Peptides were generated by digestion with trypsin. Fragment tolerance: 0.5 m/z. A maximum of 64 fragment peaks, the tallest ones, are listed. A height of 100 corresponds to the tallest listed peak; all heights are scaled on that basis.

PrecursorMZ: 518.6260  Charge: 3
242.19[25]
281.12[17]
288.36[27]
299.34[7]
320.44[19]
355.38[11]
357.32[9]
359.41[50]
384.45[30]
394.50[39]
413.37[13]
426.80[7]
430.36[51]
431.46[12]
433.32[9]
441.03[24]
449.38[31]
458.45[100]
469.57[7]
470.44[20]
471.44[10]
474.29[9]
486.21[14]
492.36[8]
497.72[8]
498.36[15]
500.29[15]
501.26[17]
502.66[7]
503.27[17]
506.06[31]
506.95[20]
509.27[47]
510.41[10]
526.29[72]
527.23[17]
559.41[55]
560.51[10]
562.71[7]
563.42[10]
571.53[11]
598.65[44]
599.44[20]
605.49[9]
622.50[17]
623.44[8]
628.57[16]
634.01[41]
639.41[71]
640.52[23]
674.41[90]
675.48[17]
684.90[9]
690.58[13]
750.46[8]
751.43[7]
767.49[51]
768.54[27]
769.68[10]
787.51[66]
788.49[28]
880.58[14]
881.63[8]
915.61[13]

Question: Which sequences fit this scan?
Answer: ANINIIQIDEAALR
ID confidence: very strong

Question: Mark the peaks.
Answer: 288.36 is y2 | 359.41 is y3 | 430.36 is y4 | 559.41 is y5 | 674.41 is y6 | 787.51 is y7 | 394.50 is y7 2+ | 915.61 is y8 | 458.45 is y8 2+ | 571.53 is y10 2+ | 628.57 is y11 2+ | 684.90 is y12 2+ | 299.34 is b3 | 526.29 is b5 | 639.41 is b6 | 767.49 is b7 | 384.45 is b7 2+ | 880.58 is b8 | 441.03 is b8 2+ | 598.65 is b11 2+ | 634.01 is b12 2+ | 690.58 is b13 2+ | 498.36 is b9 2+ or a5 | 431.46 is y4 M+1 | 527.23 is b5 M+1 | 560.51 is y5 M+1 | 640.52 is b6 M+1 | 675.48 is y6 M+1 | 768.54 is b7 M+1 | 788.49 is y7 M+1 | 881.63 is b8 M+1

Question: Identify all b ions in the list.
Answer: b3, b5, b6, b7, b8, b11, b12 and b13.

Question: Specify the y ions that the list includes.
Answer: y2, y3, y4, y5, y6, y7, y8, y10, y11 and y12.

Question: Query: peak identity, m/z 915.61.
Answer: m/z 915.61 is labelled y8, which refers to the last 8 residues (QIDEAALR), charge 1+.